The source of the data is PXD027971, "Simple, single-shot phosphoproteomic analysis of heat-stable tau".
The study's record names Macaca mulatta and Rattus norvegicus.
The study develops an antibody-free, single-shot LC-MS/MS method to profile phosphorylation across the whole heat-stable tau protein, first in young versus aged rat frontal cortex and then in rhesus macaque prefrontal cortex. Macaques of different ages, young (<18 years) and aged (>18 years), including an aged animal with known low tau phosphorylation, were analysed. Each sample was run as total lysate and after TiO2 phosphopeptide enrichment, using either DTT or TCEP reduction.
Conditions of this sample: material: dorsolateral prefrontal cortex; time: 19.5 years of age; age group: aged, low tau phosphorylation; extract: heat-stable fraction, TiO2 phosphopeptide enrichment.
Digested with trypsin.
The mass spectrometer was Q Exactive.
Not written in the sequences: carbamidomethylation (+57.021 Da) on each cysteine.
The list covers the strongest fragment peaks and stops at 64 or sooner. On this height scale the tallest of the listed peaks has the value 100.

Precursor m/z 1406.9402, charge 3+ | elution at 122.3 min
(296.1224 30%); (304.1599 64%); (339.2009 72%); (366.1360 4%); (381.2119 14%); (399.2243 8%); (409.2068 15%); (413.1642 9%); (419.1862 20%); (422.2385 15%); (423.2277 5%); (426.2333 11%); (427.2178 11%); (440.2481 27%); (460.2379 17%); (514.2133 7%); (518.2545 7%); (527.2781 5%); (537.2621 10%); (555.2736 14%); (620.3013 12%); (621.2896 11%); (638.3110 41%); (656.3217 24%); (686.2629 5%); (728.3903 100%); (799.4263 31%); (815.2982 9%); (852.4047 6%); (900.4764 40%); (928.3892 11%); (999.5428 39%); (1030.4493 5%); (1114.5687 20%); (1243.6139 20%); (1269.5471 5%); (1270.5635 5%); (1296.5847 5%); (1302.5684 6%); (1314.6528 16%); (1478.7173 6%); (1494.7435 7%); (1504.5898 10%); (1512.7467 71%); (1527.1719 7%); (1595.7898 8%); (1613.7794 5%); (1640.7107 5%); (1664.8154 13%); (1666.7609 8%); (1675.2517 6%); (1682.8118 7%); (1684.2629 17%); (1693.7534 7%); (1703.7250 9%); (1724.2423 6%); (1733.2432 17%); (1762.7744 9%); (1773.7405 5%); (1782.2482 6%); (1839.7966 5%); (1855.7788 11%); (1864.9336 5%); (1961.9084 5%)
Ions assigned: {"296.1224": "b3-H2O", "304.1599": "y2", "339.2009": "internal PLQ", "399.2243": "a4", "409.2068": "b4-H2O", "413.1642": "internal PAED", "419.1862": "y3", "426.2333": "internal SPLQ", "427.2178": "b4", "440.2481": "internal PLQT", "514.2133": "internal PTAED", "518.2545": "y4", "527.2781": "a5", "537.2621": "b5-H2O", "555.2736": "b5", "638.3110": "b6-H2O", "656.3217": "b6", "728.3903": "y6", "799.4263": "y7", "900.4764": "y8", "999.5428": "y9", "1030.4493": "y18²⁺", "1114.5687": "y10", "1243.6139": "y11", "1314.6528": "y12", "1494.7435": "y14-H2O", "1512.7467": "y14", "1527.1719": "y29-H3PO4²⁺", "1595.7898": "y15-H3PO4", "1640.7107": "b16", "1693.7534": "y15", "1733.2432": "y33-H3PO4²⁺", "1762.7744": "y16-H3PO4", "1782.2482": "y33²⁺", "1961.9084": "y18-H3PO4"}
Call: ESPLQTPAEDGSEELGSETSDAKS[Phospho]T[Phospho]PTAEDVTAPLVDER
Assignment confidence: 0.35
Lower-ranked matches: ESPLQTPAEDGSEELGS[Phospho]ETSDAKST[Phospho]PTAEDVTAPLVDER (0.20); ESPLQTPAEDGSEELGSETS[Phospho]DAKST[Phospho]PTAEDVTAPLVDER (0.15); ESPLQTPAEDGS[Phospho]EELGSETSDAKST[Phospho]PTAEDVTAPLVDER (0.10)
Observed mass: 4217.799 Da